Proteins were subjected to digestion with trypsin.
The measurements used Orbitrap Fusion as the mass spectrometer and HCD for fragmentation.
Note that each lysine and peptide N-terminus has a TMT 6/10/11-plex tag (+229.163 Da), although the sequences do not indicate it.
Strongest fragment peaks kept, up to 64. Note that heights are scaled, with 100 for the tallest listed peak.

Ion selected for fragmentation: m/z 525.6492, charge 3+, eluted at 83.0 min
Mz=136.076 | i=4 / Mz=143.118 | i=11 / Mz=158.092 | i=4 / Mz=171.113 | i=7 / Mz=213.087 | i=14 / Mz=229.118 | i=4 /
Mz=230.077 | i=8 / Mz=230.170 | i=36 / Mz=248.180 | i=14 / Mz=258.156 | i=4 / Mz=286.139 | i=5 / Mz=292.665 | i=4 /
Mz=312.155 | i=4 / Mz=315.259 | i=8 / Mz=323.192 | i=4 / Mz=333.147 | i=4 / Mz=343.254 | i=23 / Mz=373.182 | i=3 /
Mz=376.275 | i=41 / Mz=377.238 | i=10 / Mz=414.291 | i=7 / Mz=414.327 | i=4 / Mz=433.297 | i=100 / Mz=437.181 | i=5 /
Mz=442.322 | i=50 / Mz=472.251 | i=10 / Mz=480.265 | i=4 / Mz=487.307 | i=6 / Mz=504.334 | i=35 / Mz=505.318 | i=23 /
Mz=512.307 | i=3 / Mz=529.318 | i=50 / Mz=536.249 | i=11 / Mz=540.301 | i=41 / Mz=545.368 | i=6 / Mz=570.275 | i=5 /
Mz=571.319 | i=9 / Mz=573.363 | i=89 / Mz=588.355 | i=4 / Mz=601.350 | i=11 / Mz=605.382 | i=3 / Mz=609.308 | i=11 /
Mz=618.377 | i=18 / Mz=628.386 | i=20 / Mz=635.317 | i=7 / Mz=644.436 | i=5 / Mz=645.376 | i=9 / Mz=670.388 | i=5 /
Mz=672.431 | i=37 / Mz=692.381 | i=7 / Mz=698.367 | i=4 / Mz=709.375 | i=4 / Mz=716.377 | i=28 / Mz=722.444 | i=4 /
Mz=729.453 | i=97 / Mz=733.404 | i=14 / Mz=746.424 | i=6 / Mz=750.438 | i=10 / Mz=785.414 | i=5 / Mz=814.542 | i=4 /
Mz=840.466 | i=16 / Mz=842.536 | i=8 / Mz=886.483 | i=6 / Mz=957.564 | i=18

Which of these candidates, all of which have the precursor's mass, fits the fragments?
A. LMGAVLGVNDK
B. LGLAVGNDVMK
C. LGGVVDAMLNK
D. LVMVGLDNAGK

LVMVGLDNAGK, candidate D. Totals of matched b and y ions: 3 for A, 2 for B, 2 for C and 12 for D.

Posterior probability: 0.99
Fragment matches:
ion	m/z
internal GL-CO	143.118
internal GL	171.113
internal LD	229.118
internal DN	230.077
intact tag	230.170
internal GLD	286.139
a1+	315.259
b1+	343.254
y1+	376.275
a2+	414.327
y2+	433.297
b2+	442.322
y3-NH3+	487.307
y3+	504.334
a3+	545.368
b3+	573.363
y4-NH3+	601.350
y4+	618.377
a4+	644.436
b4+	672.431
y5-NH3+	716.377
b5+	729.453
y5+	733.404
a6+	814.542
b6+	842.536
y7-NH3+	886.483
b7+	957.564